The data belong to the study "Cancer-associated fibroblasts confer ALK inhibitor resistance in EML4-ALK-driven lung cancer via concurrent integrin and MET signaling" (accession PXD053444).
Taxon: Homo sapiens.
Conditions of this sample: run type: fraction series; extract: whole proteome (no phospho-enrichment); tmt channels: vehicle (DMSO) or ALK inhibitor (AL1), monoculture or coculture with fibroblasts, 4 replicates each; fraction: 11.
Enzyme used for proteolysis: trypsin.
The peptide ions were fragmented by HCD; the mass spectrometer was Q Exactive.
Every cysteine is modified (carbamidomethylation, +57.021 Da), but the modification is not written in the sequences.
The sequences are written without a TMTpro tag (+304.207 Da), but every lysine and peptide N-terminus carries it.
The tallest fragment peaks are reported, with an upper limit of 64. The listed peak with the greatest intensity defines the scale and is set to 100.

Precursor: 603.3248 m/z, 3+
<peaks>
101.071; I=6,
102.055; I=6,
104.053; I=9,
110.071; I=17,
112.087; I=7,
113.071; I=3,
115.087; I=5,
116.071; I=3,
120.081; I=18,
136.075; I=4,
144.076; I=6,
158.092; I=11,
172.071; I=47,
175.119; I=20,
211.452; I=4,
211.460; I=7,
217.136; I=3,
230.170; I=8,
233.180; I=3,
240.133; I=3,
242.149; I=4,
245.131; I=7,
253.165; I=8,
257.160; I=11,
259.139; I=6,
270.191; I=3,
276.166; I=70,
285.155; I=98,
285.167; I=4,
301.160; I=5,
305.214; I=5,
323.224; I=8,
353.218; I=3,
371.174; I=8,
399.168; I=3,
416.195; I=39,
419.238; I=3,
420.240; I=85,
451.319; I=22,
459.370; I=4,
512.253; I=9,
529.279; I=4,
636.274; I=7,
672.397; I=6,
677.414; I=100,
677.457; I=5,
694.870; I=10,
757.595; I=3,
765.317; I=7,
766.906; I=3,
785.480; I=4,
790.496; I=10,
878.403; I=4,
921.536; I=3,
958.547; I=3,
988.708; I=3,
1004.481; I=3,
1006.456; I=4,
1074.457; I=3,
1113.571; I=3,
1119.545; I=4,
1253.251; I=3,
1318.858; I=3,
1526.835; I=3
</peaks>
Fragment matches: y1 +R = 175.119; y2 +T = 276.166; y5 +ACE = 636.274; y6 +E = 765.317; y7 +L = 878.403; y8 +Q = 1006.456; y9 +L = 1119.545; y11^2+ +IR = 694.870; b1 +D = 420.240; b10^2+ = 766.906; y1-NH3 = 158.092; y2-NH3 = 259.139; b3-NH3 = 672.397; b4-NH3 = 785.480; imm(Q) = 101.071; imm(E) = 102.055; imm(R-NH3) = 112.087; intact tag = 305.214
Match: DIRLQLEACETR
Confidence in the match: almost certain
Other candidates: -
PTMs: only the fixed ones; Elemental formula: C69[13C]7H131N21[15N]2O25S; Mass error: -3.2 ppm; Explained intensity: 34%; Bonds covered: 8 of 11; Source protein: Plectin (PLEC, Q15149); Organism: Homo sapiens; Measured neutral mass: 1806.953 Da; Residues whose order the peaks leave open: I2-R3, A8-E10